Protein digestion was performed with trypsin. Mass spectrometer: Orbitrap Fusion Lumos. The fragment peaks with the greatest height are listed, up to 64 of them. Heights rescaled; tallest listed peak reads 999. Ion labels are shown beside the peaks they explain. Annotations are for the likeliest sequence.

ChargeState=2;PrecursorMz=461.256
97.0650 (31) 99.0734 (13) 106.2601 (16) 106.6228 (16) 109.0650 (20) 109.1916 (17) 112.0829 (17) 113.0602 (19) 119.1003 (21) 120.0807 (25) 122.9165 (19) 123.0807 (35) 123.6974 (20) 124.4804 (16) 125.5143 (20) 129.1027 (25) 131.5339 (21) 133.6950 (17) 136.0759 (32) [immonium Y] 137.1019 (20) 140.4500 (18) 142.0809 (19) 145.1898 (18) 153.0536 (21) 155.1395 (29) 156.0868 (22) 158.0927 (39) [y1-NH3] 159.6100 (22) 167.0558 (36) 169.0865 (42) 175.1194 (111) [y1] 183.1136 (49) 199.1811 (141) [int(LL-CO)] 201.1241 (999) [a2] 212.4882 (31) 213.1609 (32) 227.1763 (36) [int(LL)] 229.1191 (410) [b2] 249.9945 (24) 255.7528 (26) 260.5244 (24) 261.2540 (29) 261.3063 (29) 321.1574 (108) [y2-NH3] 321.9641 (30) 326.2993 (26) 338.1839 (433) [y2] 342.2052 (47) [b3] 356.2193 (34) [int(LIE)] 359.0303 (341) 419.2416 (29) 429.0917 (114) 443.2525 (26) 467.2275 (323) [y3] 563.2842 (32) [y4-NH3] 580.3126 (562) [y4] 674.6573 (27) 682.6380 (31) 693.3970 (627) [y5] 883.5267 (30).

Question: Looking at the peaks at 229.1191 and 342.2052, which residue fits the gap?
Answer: Observed difference: 113.0861. Matching residue: leucine or isoleucine (L/I). Residue mass: 113.0841.

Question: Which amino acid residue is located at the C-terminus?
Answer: Arginine [R].

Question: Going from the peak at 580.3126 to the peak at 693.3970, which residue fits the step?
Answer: The gap amounts to 113.0844; the matching residue is leucine or isoleucine (L/I) at residue mass 113.0841.

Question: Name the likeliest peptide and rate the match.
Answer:
- DLLIEYR | 0.99

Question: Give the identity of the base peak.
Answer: The peak at m/z 201.1241 is a2: the first 2 residues (DL), charge 1+, minus CO.

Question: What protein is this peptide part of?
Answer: Lysine decarboxylase, putative (PBANKA_1003400, A0A509AMV6), residues 1900 to 1906.

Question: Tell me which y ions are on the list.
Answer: y1, y2, y3, y4 and y5.